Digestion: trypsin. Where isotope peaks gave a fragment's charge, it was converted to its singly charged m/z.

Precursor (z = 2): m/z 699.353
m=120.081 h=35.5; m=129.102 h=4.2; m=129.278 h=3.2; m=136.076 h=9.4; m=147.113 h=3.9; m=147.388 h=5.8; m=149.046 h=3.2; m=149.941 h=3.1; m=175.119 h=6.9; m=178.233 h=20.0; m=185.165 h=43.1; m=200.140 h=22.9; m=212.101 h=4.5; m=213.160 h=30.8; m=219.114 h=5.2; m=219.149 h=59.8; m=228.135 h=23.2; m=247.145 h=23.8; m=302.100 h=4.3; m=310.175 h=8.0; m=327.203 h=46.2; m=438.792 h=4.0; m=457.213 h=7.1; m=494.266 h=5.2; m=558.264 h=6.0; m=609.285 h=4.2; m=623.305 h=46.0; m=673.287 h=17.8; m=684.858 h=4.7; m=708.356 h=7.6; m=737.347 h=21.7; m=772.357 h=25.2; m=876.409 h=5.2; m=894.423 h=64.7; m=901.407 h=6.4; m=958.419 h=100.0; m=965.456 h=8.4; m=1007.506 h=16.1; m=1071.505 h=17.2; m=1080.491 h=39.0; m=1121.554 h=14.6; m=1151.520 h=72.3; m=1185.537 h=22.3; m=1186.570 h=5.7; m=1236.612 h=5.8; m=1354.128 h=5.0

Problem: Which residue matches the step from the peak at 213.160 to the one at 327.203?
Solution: Difference 114.043, in line with asparagine (N) (residue mass 114.043).

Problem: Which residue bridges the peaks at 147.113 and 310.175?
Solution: Subtraction gives 163.062, which matches the residue mass of tyrosine (Y) (163.063).

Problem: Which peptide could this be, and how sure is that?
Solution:
1. VLNLGEVDTM[+15.9949]YK (99%)

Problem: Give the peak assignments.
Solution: 129.102 is y(1)-H2O, 136.076 is immonium Y, 147.113 is y(1), 185.165 is a(2), 213.160 is b(2), 310.175 is y(2), 327.203 is b(3), 457.213 is y(3), 494.266 is y(4)-CH4SO, 558.264 is y(4), 609.285 is y(5)-CH4SO, 673.287 is y(5), 708.356 is y(6)-CH4SO, 772.357 is y(6), 894.423 is y(8)-CH4SO, 901.407 is y(7), 958.419 is y(8), 1007.506 is y(9)-CH4SO, 1071.505 is y(9), 1121.554 is y(10)-CH4SO, 1185.537 is y(10)

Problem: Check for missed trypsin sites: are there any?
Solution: No missed sites.